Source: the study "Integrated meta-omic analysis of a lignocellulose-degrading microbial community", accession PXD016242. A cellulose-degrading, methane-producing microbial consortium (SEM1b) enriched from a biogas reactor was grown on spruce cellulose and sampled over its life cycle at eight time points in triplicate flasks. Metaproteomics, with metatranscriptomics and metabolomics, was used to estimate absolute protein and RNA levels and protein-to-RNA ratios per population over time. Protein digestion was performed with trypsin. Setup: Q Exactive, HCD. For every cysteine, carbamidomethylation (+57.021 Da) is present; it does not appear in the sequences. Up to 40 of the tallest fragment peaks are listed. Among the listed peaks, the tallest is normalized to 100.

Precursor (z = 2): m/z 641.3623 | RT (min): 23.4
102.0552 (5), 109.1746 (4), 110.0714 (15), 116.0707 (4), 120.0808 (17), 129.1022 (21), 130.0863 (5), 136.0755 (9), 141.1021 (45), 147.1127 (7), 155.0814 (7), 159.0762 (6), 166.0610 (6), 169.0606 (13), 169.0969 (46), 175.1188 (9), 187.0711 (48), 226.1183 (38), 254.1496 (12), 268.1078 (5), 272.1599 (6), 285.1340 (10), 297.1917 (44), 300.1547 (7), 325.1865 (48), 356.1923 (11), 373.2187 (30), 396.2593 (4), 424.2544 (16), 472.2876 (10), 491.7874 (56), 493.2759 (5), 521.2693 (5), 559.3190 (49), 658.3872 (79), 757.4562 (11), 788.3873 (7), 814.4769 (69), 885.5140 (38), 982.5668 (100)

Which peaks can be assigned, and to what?
102.0552 [a1], 141.1021 [int(PA-CO)], 159.0762 [a2], 169.0606 [b2-H2O], 169.0969 [int(PA)], 175.1188 [y1], 187.0711 [b2], 226.1183 [int(PAG)], 272.1599 [a3], 300.1547 [b3], 325.1865 [int(PAGV)], 356.1923 [y3-NH3], 373.2187 [y3], 424.2544 [int(PAGVV)], 472.2876 [y4], 491.7874 [y10(2+)], 559.3190 [y5], 658.3872 [y6], 757.4562 [y7], 814.4769 [y8], 885.5140 [y9], 982.5668 [y10]

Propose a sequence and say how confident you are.
EGIPAGVVSVPTR (99%)

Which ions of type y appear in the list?
y1, y3, y4, y5, y6, y7, y8, y9 and y10.

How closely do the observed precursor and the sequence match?
Compared with the calculated m/z (641.3617), the error amounts to +0.9 ppm.